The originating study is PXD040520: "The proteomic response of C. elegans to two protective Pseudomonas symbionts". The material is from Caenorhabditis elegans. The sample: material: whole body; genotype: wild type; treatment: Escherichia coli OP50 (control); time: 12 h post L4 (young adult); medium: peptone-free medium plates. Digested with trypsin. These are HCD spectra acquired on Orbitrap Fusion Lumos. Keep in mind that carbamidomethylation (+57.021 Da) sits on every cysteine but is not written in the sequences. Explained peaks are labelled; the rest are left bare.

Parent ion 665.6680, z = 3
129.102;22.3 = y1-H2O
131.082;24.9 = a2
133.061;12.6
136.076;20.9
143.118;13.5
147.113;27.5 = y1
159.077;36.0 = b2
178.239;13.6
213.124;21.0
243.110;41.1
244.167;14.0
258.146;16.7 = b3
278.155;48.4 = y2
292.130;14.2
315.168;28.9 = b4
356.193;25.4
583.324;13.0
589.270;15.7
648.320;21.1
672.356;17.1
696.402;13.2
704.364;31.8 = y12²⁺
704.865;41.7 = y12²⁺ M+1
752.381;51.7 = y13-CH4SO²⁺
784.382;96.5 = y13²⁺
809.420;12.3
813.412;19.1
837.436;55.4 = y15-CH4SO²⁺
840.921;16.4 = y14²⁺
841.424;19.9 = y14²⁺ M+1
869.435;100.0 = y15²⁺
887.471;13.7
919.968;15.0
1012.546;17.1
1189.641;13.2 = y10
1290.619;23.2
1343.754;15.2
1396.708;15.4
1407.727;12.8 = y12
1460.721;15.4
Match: SAVGICSMGVM[+15.9949]RPELIMK - good
Modified residues: oxidation on M11; Chemical formula: C83H147N23O25S4; Mass error: +0.0 ppm; Matched intensity: 62%; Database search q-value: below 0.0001; From protein: V-type proton ATPase 16 kDa proteolipid subunit c 2 (vha-2, C0HLB3); Location: 40-57; Organism: Caenorhabditis elegans; Observed mass: 1993.982 Da